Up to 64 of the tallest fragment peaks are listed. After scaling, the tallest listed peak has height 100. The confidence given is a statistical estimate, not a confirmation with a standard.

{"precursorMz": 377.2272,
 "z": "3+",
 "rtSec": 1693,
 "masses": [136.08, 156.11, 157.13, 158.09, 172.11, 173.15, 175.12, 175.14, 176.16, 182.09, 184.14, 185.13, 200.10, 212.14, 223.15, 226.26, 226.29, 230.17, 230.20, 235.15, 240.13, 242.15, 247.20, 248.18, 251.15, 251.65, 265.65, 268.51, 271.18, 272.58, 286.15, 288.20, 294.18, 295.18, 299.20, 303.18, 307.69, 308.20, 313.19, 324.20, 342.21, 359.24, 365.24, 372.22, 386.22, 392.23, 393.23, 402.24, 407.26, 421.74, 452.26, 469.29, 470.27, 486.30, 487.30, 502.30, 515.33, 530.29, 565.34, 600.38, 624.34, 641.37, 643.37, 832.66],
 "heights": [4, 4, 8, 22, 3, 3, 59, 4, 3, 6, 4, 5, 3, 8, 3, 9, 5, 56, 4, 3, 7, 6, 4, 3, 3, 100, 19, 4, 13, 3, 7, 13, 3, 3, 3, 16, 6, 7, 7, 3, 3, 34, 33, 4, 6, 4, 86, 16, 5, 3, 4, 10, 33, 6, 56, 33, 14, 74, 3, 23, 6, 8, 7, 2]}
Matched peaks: [(136.08, "immonium Y"), (157.13, "internal AL-CO"), (158.09, "y1-NH3"), (172.11, "internal QA-CO"), (175.12, "y1"), (185.13, "internal AL"), (200.10, "internal QA"), (223.15, "internal HL-CO"), (230.17, "tag ion"), (242.15, "internal LQ"), (251.15, "internal HL"), (265.65, "b2(2+)"), (271.18, "y2-NH3"), (288.20, "y2"), (313.19, "b3-H2O(2+)"), (342.21, "y3-NH3"), (359.24, "y3"), (365.24, "a1"), (386.22, "b4(2+)"), (393.23, "b1"), (469.29, "y4-H2O"), (470.27, "y4-NH3"), (487.30, "y4"), (502.30, "a2"), (530.29, "b2"), (600.38, "y5"), (643.37, "b3")]
Candidate: (tmt)-YHLQALR
Est. probability: 99%
Alternative assignments: none
PTMs: a TMT 6/10/11-plex tag on the N-terminus | Elemental formula: C49[13C]4H85N14[15N]O12 | Monoisotopic mass: 1128.6607 Da | Precursor mass error: -0.8 ppm | Intensity explained: 68% | Bonds covered: 6 of 6 | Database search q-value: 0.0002 | From protein: Anaphase-promoting complex subunit 1 (ANAPC1, Q9H1A4) | Taxon: Homo sapiens | Residues the ladder does not order: none

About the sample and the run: The origin of the sample is Homo sapiens. Protein cleavage by trypsin. The peptide ions were fragmented by HCD; the mass spectrometer was Orbitrap Fusion.